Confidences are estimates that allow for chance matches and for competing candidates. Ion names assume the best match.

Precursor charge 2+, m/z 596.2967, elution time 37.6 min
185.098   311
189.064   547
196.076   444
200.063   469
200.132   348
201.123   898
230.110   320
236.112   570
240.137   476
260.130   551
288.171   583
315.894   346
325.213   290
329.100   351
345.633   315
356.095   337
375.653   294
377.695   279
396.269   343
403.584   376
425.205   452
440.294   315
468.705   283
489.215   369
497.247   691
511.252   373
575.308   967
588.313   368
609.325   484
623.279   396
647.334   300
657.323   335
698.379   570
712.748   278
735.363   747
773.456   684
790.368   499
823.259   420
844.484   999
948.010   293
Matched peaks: 201.123 -> a2+, 735.363 -> y6+
Top hit: EVLDPAEQYK
Reliability: 0.60
Neutral mass: 1190.579 Da

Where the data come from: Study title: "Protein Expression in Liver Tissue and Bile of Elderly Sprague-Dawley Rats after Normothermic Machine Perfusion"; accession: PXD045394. The biological material was derived from Rattus norvegicus. Experimental condition: strain: Sprague-Dawley; material: liver tissue. Protein digestion was performed with trypsin. The mass spectrometer was impact II.